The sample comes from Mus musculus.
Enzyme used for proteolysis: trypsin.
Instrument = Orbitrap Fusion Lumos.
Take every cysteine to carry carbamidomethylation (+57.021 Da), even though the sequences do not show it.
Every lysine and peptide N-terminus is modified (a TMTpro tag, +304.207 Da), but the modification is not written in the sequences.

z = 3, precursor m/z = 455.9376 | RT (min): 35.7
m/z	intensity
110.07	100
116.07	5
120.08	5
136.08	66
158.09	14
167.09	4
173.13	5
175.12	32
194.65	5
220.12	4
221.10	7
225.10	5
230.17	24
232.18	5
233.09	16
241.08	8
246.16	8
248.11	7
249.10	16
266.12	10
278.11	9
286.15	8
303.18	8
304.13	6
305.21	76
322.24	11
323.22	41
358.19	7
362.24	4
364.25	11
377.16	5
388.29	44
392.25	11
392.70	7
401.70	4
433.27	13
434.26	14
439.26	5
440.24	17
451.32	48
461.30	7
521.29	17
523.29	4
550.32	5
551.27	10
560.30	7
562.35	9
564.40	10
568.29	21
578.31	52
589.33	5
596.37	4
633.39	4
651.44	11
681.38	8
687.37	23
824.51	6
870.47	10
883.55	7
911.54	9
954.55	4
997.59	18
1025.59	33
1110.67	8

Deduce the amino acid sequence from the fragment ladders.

Precursor m/z 455.9376 at 3+ works out to 1364.791 Da neutral mass.

In the y series, reading runs from the C-terminus and begins at water plus a proton (19.018):
y1 451.32: +432.30 = K(+304.21)
y2 564.40: +113.08 = L/I
y3 651.44: +87.04 = S
Mass difference, last y ion to MH+: 714.36 = a gap (residues unknown)

b series (read from the N-terminus; start 1.007, a proton):
b1 434.26: +433.25 = E with the terminal +304.21
b2 521.29: +87.03 = S
b3 578.31: +57.02 = G

From b 578.31, y 651.44 and the neutral mass: 137.06 = H

This spectrum was matched to ESGHSLK, which has a computed mass of 1364.791 Da. The masses do not tell L from I, so that choice is not read from the ladders.

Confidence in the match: almost certain
Peak annotations: 110.07 -> Imm-H | 305.21 -> whole tag | 578.31 -> b3 | 451.32 -> y1 | 521.29 -> b2 | 434.26 -> b1 | 651.44 -> y3 | 564.40 -> y2 | 392.70 -> b5-H2O++ | 560.30 -> b3-H2O | 358.19 -> b4++ | 550.32 -> a3 | 401.70 -> b5++